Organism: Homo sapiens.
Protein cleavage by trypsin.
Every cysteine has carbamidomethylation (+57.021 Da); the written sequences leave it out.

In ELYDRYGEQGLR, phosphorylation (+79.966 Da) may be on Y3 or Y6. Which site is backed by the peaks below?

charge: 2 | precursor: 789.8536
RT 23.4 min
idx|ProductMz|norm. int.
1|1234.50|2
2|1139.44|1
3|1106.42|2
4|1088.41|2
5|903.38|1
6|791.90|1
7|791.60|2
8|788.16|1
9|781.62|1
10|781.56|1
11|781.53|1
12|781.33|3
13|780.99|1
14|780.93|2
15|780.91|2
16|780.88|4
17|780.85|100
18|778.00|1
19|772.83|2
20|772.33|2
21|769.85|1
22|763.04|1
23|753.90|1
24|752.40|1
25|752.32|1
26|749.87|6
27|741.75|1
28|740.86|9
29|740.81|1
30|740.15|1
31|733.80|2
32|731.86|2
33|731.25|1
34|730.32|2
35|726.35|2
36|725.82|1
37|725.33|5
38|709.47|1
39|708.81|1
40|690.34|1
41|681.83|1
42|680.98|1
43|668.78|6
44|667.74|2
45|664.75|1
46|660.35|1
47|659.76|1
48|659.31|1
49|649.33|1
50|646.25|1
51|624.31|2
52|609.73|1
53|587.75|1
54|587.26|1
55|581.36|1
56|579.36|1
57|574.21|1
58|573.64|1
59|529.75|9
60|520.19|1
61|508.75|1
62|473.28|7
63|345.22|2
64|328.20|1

A fit to y8^2+ at 529.75 and y9^2+ at 587.26 is obtained with Y6 and not with Y3. The modified residue is Y6: ELYDRY(ph)GEQGLR.

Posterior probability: 0.99
Fragment matches: y3-NH3 328.20; y3 345.22; y4 473.28; y8^2+ 529.75; y9^2+ 587.26; b10^2+ 646.25; b5-H2O 659.31; y10^2+ 668.78; y11^2+ 725.33; prec-H3PO4^2+ 740.86; prec-H2O^2+ 780.85; prec-NH3^2+ 781.33; b8-H2O 1088.41; b8 1106.42; b9 1234.50